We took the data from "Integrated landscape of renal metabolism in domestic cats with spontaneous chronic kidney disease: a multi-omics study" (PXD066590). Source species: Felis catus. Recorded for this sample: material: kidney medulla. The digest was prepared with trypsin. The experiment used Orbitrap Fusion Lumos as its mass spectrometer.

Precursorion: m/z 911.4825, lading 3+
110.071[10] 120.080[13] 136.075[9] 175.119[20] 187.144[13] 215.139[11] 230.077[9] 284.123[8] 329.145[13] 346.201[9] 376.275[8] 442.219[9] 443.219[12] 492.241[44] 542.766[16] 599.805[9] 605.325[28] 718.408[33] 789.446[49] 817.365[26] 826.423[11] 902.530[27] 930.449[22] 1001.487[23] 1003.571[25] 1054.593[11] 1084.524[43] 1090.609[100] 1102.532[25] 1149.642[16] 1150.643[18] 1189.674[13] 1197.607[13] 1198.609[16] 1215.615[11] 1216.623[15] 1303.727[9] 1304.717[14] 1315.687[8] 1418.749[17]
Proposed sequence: YGTLHGGMIATLVDNVSTLALISTER [99%]
Elemental formula: C119H198N32O39S
Monoisotopic mass: 2731.4215 Da
Cleavages seen: 16 of 25
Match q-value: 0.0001
Source protein: Thioesterase domain-containing protein (ACOT13, A0ABI7ZDU6)
Residues: 52-77
Precursor neutral mass: 2731.426 Da
Order not shown by the fragments: Y1-M8, S23-E25
Peak labels: 110.071: immonium H, 136.075: immonium Y, 175.119: y1, 187.144: internal-TL-CO, 215.139: internal-TL, 230.077: internal-DN, 329.145: internal-VDN, 492.241: y4, 542.766: b11-H2O²⁺, 605.325: y5, 718.408: y6, 789.446: y7, 817.365: b8, 902.530: y8, 930.449: b9, 1001.487: b10, 1003.571: y9, 1084.524: b11-H2O, 1090.609: y10, 1102.532: b11, 1189.674: y11, 1197.607: b12-H2O, 1198.609: b12-H2O iso1, 1215.615: b12, 1216.623: b12 iso1, 1303.727: y12, 1418.749: y13